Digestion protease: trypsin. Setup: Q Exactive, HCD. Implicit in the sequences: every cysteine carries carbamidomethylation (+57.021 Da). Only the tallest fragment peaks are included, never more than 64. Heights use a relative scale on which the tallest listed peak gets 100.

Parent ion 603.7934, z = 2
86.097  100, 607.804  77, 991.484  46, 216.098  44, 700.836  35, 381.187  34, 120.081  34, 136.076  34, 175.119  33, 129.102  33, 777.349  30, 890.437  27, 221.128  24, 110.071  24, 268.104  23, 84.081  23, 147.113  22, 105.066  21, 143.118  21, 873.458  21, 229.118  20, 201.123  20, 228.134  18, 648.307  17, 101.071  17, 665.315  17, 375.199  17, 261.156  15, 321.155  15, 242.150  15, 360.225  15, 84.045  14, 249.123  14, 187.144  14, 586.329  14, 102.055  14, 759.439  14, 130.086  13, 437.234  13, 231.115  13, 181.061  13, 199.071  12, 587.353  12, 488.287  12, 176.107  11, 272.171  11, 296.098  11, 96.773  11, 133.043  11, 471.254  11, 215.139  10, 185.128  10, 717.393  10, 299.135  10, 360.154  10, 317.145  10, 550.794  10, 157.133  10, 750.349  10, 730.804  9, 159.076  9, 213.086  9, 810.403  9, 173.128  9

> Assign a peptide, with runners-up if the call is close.
  SQTLECIAER: near certain

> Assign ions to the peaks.
* 86.097 = imm. L/I
* 991.484 = y8
* 216.098 = b2
* 175.119 = y1
* 777.349 = y6
* 890.437 = y7
* 648.307 = y5
* 101.071 = imm. Q
* 375.199 = y3
* 84.045 = imm. E-18
* 102.055 = imm. E
* 199.071 = b2-17
* 488.287 = y4
* 133.043 = imm. C(cam)
* 471.254 = y4-17
* 299.135 = b3-18
* 317.145 = b3